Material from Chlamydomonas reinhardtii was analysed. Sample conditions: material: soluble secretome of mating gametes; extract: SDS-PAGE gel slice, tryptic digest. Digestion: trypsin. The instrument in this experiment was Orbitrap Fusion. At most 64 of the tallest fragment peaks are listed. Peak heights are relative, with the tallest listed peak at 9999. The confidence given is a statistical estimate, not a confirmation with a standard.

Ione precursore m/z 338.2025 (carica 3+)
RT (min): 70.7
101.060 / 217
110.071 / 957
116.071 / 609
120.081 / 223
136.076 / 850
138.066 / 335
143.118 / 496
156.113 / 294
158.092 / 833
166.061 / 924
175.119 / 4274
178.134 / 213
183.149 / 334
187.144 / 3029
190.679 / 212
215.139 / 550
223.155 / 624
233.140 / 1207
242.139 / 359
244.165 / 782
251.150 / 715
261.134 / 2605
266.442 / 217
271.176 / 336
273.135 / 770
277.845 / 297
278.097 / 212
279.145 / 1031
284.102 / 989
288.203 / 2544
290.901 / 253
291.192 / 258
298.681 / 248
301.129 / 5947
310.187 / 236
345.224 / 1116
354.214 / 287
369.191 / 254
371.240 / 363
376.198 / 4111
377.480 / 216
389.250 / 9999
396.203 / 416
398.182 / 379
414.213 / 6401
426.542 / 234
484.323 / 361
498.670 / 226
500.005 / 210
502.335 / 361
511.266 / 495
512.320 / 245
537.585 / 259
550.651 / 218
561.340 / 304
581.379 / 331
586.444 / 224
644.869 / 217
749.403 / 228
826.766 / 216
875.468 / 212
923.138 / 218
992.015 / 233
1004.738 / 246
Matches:
1. YHIPITIR [very high]
Calculated monoisotopic mass: 1011.5866 Da; Explained intensity: 65%; Bonds covered: 6 of 7; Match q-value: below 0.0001; Source protein: ACT domain-containing protein (CHLRE_18g749447v5, A0A2K3CNJ5); Protein positions: 371-378; Neutral mass: 1011.586 Da; Residues the ladder does not order: Y1-H2
Peak identities: 110.071 imm. H, 136.076 imm. Y, 158.092 y1-NH3, 175.119 y1, 187.144 IT-CO internal, 215.139 IT internal, 223.155 HI-CO internal, 251.150 HI internal, 271.176 y2-NH3, 273.135 a2, 288.203 y2, 291.192 y5-H2O++, 301.129 b2, 371.240 y3-H2O, 389.250 y3, 396.203 b3-H2O, 414.213 b3, 484.323 y4-H2O, 502.335 y4, 511.266 b4, 581.379 y5-H2O